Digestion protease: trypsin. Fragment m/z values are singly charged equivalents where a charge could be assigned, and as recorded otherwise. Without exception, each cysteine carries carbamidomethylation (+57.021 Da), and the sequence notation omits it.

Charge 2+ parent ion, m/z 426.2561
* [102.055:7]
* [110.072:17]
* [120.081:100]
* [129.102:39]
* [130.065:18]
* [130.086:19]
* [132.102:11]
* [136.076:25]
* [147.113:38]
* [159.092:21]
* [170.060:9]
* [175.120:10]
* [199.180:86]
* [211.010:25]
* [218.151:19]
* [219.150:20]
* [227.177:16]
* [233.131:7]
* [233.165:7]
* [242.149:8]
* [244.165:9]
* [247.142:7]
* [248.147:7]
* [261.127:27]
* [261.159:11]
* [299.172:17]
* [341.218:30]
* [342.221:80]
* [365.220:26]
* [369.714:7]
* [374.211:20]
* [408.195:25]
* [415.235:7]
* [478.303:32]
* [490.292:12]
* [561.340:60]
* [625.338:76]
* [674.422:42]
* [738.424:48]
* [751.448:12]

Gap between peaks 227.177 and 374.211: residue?
Difference 147.034, in line with methionine (M) with oxidation (residue mass 147.035).

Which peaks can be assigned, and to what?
[(147.113, "y1 +K"), (218.151, "y2 +A"), (365.220, "y3 +F"), (478.303, "y4 +L"), (625.338, "y5 +M(+15.99)"), (738.424, "y6 +L"), (369.714, "y6++"), (227.177, "b2 +LL"), (374.211, "b3 +M(+15.99)"), (129.102, "y1-H2O"), (130.086, "y1-NH3"), (561.340, "y5-CH4SO"), (674.422, "y6-CH4SO"), (199.180, "a2"), (233.131, "int(LM(+15.99)-CO)"), (233.165, "int(LF-CO)"), (261.127, "int(LM(+15.99))"), (261.159, "int(LF)"), (408.195, "int(M(+15.99)LF)"), (120.081, "imm F")]

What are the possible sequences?
LLM(+15.99)LFAK 99%

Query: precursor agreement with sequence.
By calculation the m/z is 426.2566, which means an error of -1.2 ppm.

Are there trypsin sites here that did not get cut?
There are none.